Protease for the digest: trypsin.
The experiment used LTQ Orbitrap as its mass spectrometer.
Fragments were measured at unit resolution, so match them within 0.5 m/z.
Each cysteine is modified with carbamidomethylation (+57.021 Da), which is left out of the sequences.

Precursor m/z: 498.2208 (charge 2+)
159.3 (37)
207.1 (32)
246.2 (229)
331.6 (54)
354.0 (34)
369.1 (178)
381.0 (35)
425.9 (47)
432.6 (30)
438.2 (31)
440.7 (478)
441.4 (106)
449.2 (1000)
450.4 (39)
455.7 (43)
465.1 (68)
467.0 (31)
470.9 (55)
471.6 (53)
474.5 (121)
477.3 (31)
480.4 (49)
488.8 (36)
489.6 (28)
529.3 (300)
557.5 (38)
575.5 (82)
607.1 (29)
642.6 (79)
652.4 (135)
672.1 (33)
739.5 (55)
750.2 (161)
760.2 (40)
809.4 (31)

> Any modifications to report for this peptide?
Yes. Present: phosphorylation on S2.

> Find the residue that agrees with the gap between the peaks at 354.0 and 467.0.
They sit 113.0 apart, and that matches leucine or isoleucine (L/I) (residue mass 113.1).

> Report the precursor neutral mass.
The m/z less the proton mass (1.00728), all multiplied by 2, is 994.427 Da.

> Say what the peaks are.
246.2 y(2)
354.0 b(2)
369.1 b(3)-H3PO4
449.2 prec-H3PO4 2+
467.0 b(3)
529.3 y(5)
642.6 y(6)
652.4 b(6)-H3PO4
750.2 b(6)
809.4 y(7)

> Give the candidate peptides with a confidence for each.
1) WS(ph)IPADAR [very high, 98%]

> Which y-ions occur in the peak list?
y2, y5, y6 and y7.